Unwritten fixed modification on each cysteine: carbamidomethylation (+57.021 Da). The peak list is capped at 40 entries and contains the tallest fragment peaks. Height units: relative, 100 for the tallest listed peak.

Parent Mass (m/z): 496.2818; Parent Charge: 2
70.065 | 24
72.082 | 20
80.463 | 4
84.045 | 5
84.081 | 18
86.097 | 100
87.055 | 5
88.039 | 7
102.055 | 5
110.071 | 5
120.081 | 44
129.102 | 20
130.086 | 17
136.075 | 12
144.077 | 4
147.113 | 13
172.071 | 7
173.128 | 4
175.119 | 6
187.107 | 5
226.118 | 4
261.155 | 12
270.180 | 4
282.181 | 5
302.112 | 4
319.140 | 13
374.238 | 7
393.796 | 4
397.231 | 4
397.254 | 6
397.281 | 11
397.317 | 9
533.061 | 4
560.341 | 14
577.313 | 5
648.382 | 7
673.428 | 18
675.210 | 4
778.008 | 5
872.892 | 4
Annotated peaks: immonium L/I at 86.097, immonium F at 120.081, immonium V at 72.082, y1-H2O at 129.102, immonium K-NH3 at 84.081, y6 at 673.428, y1-NH3 at 130.086, y5 at 560.341, b3 at 319.140, y1 at 147.113, y2 at 261.155, b2 at 172.071, y3 at 374.238, a1 at 87.055, SV internal at 187.107, b3-NH3 at 302.112, a2 at 144.077
Candidate: NGFLSVINK
Conf.: 0.99
Lower-ranked matches: none
Mods: none; Molecular formula: C45H74N12O13; Calculated monoisotopic mass: 990.5498 Da; Precursor mass error: -0.8 ppm; Matched intensity: 68%; Bonds covered: 6 of 8; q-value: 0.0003; Neutral mass: 990.549 Da

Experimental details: Sample source (organism): Schistosoma mansoni. Recorded for this sample: material: esophageal fragment of adult worm; time: adult, 45 days after mouse infection. Protease used: trypsin. For these measurements the instrument was Q Exactive HF.